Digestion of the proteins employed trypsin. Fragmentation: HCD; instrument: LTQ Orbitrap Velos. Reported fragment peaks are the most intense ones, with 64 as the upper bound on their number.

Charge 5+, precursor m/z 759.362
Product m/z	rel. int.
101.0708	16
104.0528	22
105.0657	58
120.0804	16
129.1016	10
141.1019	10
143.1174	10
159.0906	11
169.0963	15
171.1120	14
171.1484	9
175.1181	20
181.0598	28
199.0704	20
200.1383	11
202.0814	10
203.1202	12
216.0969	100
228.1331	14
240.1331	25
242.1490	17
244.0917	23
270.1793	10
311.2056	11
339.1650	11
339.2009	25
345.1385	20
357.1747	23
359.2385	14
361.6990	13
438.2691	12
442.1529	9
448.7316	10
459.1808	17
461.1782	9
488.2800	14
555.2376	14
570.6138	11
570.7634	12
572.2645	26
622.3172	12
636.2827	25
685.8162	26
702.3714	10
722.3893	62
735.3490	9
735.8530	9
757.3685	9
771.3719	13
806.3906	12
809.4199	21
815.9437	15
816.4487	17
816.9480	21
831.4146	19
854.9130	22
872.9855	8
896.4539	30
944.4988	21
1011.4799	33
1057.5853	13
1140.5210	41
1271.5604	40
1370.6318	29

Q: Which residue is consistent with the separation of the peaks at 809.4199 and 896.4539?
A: Delta = 87.0340; match: serine (S) (residue mass 87.0320).

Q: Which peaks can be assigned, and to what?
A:
175.1181,y1
359.2385,y3
488.2800,y4
722.3893,y6
361.6990,y6(2+)
809.4199,y7
896.4539,y8
448.7316,y8(2+)
1011.4799,y9
1140.5210,y10
570.7634,y10(2+)
1271.5604,y11
636.2827,y11(2+)
1370.6318,y12
685.8162,y12(2+)
735.3490,y13(2+)
806.3906,y15(2+)
854.9130,y16(2+)
216.0969,b2
345.1385,b3
459.1808,b4
572.2645,b5
199.0704,b2-17
442.1529,b4-17
555.2376,b5-17
141.1019,PA-28 internal
143.1174,AV-28 internal
169.0963,PA internal
171.1120,AV internal
200.1383,NI-28 internal
228.1331,NI internal
240.1331,PAA internal
242.1490,LQ internal
244.0917,EN internal
270.1793,AVV internal
339.1650,ENI-18 internal
339.2009,PAAV internal
357.1747,ENI internal
438.2691,PAAVV internal
101.0708,imm. Q
104.0528,imm. M
120.0804,imm. F
735.8530,y13(2+) isotope

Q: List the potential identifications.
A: {"SQENILQGFSTSHKEGVNQPAAVVMEDSSPHEALR": 0.90}

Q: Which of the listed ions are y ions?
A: y1, y3, y4, y6, y7, y8, y9, y10, y11, y12, y13, y15 and y16.

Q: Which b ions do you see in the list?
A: b2, b3, b4 and b5.

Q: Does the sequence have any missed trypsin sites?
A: Yes, 1: after K14.